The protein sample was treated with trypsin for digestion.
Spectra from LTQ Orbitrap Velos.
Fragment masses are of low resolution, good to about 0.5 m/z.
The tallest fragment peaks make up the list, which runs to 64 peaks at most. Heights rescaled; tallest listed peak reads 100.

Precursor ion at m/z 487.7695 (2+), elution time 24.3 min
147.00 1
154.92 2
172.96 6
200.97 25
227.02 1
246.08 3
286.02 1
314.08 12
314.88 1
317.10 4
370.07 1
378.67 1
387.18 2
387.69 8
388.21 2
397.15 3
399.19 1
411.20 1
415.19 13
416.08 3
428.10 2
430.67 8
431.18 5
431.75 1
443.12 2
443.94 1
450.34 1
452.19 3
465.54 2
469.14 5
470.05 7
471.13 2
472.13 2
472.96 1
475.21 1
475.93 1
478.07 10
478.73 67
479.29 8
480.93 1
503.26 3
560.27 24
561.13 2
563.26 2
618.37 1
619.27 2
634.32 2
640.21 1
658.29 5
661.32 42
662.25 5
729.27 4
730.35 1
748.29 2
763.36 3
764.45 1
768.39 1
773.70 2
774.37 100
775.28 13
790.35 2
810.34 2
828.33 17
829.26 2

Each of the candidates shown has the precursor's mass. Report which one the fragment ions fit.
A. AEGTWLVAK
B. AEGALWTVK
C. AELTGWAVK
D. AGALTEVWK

AELTGWAVK, listed as C. Totals of matched b and y ions: 9 for A, 8 for B, 16 for C and 7 for D.

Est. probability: 99%
What each peak is:
774.37 → y7
478.73 → parent-H2O²⁺
661.32 → y6
200.97 → b2
560.27 → y5
828.33 → b8
775.28 → y7 M+1
415.19 → b4
314.08 → b3
387.69 → y7²⁺
172.96 → a2
662.25 → y6 M+1
658.29 → b6
317.10 → y3
729.27 → b7
397.15 → b4-H2O
503.26 → y4
452.19 → y8²⁺
416.08 → b4 M+1
246.08 → y2
561.13 → y5 M+1
829.26 → b8 M+1
472.13 → b5
810.34 → b8-H2O
730.35 → b7 M+1